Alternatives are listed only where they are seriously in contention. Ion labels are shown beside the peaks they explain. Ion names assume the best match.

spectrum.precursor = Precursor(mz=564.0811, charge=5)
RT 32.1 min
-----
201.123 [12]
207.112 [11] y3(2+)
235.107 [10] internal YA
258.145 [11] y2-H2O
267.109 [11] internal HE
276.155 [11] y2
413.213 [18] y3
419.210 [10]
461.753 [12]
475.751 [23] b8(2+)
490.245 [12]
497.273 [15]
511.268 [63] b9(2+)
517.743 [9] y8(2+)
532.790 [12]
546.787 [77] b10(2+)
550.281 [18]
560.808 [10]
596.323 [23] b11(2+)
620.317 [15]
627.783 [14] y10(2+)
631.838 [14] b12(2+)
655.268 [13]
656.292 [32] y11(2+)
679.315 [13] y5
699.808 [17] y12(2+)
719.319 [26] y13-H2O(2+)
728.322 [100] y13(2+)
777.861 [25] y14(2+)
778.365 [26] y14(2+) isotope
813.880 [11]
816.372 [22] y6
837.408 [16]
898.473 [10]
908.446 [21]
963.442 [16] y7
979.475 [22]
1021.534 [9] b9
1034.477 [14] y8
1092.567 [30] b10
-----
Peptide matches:
* HKIEEEIAAAVAVGSGGYAFHEHHEK, probability 0.95
Modifications: none
Calculated mass: 2815.3678 Da
Precursor error: +0.5 ppm
Intensity explained: 75%
Bonds covered: 15 of 25
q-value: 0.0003
Stretches of unproven order: H1-A8, G17-Y18, E22-H23, E25-K26

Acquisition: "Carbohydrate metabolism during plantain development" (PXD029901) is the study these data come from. Sampled organism(s): Musa AAB Group. Conditions of this sample: material: fruit pulp; extract: phenol extraction, ammonium acetate precipitation, tryptic digest. The proteins underwent trypsin digestion. The instrument in this experiment was Q Exactive.